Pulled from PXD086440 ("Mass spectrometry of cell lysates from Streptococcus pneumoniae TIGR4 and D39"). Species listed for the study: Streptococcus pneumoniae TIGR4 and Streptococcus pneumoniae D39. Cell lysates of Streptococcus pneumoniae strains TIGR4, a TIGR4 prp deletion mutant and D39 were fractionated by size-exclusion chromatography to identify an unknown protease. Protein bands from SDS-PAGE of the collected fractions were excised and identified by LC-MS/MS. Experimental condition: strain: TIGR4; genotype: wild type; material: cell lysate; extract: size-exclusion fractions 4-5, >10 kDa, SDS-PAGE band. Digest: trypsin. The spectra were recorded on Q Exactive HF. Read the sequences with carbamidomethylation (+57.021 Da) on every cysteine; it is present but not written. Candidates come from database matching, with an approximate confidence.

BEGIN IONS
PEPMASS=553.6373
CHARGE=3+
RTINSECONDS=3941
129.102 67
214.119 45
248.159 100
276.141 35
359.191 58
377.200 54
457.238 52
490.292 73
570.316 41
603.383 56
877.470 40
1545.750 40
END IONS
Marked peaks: 129.102 -> y1-H2O | 214.119 -> internal NV | 248.159 -> y2 | 359.191 -> y3-H2O | 377.200 -> y3 | 457.238 -> b4 | 490.292 -> y4 | 570.316 -> b5 | 603.383 -> y5
Candidate: DKNVLVNGSELLETK (prob. 0.90)
Mods: none; Formula: C71H123N19O26; Calculated monoisotopic mass: 1657.8887 Da; Cleavages seen: 6 of 14; Protein: Dihydrolipoyl dehydrogenase (lpdA, A0A0H2ZLP5); Position in protein: 222-236; Species: Streptococcus pneumoniae; Observed mass: 1657.890 Da